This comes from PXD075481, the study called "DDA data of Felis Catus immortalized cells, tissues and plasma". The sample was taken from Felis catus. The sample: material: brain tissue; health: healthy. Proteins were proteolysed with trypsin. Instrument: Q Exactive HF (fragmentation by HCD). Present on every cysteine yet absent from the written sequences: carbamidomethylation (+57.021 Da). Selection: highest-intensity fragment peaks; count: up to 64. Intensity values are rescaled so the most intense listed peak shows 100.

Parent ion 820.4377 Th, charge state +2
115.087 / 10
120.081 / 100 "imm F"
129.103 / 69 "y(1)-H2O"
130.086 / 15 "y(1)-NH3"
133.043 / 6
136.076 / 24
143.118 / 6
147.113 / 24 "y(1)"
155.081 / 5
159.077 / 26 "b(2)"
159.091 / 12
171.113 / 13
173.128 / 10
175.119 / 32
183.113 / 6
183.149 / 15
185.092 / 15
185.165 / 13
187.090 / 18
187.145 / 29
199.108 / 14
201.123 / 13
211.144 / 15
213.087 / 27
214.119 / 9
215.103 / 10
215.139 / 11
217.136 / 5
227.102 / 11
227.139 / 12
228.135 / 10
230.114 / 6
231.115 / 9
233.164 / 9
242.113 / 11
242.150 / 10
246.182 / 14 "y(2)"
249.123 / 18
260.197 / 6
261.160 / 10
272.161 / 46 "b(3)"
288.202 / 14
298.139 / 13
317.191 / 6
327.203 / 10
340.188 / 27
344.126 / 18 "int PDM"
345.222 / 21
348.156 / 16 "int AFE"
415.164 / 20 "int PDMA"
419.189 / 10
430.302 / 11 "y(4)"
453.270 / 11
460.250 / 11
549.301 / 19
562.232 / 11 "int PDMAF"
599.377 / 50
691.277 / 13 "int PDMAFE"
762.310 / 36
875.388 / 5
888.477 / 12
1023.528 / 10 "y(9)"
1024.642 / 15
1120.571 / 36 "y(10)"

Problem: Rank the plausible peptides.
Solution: TGLFTPDMAFEAIVK
Conf.: 0.99
Lower-ranked matches: none

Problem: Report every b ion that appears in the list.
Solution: b2 and b3.

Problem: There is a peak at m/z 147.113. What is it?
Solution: m/z 147.113 is labelled y(1), which refers to the last residue (K), charge 1+.

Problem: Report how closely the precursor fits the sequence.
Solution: Error in ppm: +17.1 (calculated m/z 820.4236).